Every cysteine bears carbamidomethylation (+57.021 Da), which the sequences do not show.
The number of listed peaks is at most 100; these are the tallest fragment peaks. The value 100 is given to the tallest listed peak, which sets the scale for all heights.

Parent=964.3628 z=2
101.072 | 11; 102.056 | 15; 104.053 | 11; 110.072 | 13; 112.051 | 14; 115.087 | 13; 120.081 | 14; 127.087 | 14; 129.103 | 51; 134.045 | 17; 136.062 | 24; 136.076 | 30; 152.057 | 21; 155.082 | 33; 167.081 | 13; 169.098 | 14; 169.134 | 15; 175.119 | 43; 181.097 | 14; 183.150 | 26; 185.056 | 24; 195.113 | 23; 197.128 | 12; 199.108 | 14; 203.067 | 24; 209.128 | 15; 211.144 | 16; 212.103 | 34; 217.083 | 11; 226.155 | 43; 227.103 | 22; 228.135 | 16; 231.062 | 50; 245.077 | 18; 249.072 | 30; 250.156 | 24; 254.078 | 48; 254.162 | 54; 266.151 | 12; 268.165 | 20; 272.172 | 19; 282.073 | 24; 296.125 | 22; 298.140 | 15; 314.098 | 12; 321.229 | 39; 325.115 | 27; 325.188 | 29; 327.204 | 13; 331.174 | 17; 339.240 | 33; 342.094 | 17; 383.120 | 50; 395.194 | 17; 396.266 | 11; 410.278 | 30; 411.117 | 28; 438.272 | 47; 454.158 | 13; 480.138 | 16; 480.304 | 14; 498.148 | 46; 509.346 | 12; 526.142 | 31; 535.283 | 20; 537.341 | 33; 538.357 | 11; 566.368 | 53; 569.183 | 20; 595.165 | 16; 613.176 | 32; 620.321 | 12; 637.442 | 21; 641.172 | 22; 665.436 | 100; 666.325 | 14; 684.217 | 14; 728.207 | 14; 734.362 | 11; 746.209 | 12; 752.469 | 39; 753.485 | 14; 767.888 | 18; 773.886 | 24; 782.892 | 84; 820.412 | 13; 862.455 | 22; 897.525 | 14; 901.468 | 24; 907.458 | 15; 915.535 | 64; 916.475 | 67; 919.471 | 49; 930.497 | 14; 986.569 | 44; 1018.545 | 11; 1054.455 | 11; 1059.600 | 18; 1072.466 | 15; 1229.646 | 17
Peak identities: 134.045 y1+, 249.072 y2+, 226.155 b2+, 339.240 b3+, 396.266 b4+, 566.368 b6+, 665.436 b7+, 752.469 b8+, 915.535 b9+, 986.569 b10+, 231.062 y2-H2O+, 209.128 b2-NH3+, 321.229 b3-H2O+, 897.525 b9-H2O+, 637.442 a7+, 228.135 internal LGG, 268.165 internal PLG, 325.188 internal PLGG, 327.204 internal GGLV, 438.272 internal PLGGL, 537.341 internal PLGGLV, 102.056 Imm-E, 136.076 Imm-Y
Peptide call: KPLGGLVSYAS[+79.9663]S[+79.9663]DEDDD 0.99
Error: -3.3 ppm; Intensity explained: 31%; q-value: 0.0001; Species: Neurospora crassa; Order taken from the database: K1-P2, G5-L6, S11-D15

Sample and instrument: Organism: Neurospora crassa. Sample conditions: strain: FGSC 2489; genotype: wild type; medium: Vogel's salts, pre-grown on 2% sucrose; treatment: D-xylose; dose: 2 mM; time: 2 minute; extract: IMAC phosphopeptide enrichment. Protein cleavage by trypsin. Spectra from Q Exactive.